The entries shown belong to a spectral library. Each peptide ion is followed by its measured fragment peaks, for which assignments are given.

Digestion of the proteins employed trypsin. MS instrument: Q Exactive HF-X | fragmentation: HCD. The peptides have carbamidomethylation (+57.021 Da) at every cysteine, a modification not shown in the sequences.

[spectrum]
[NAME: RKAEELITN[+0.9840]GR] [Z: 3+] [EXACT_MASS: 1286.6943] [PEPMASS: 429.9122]
MZ | intensity | annotation
102.057 | 18 | immonium E
110.073 | 8 | 
112.089 | 4 | immonium R-NH3
120.083 | 11 | 
129.068 | 9 | 
129.104 | 31 | 
130.052 | 4 | 
130.088 | 12 | 
136.064 | 7 | 
136.078 | 9 | 
147.115 | 11 | 
157.099 | 6 | 
157.136 | 7 | 
173.131 | 5 | 
175.124 | 11 | y1
187.111 | 5 | 
199.183 | 5 | 
201.126 | 7 | 
203.106 | 4 | 
212.106 | 4 | 
215.143 | 5 | internal-IT
217.358 | 7 | 
224.614 | 4 | y4^2+
232.144 | 53 | y2
240.101 | 7 | 
267.121 | 4 | 
275.213 | 4 | 
281.158 | 5 | y5^2+
298.668 | 4 | b5-H2O^2+
300.945 | 11 | 
307.673 | 6 | b5^2+
333.888 | 4 | 
341.211 | 8 | 
341.706 | 7 | 
347.172 | 28 | y3
350.217 | 44 | 
355.209 | 6 | b6-H2O^2+
364.213 | 25 | b6^2+
369.910 | 9 | 
398.250 | 4 | 
406.759 | 23 | 
412.231 | 5 | 
419.291 | 5 | 
423.908 | 4 | parent-H2O^3+
424.239 | 5 | parent-NH3^3+
448.149 | 4 | 
448.221 | 100 | y4
453.203 | 4 | 
460.257 | 4 | 
485.287 | 6 | b4
500.303 | 5 | 
535.280 | 7 | 
543.818 | 5 | 
556.799 | 5 | 
561.306 | 31 | y5
586.334 | 4 | 
588.797 | 6 | 
596.313 | 4 | 
600.277 | 7 | 
614.335 | 22 | b5
674.394 | 4 | y6
699.428 | 11 | a6
727.287 | 4 | 
727.421 | 41 | b6
How sure: 99%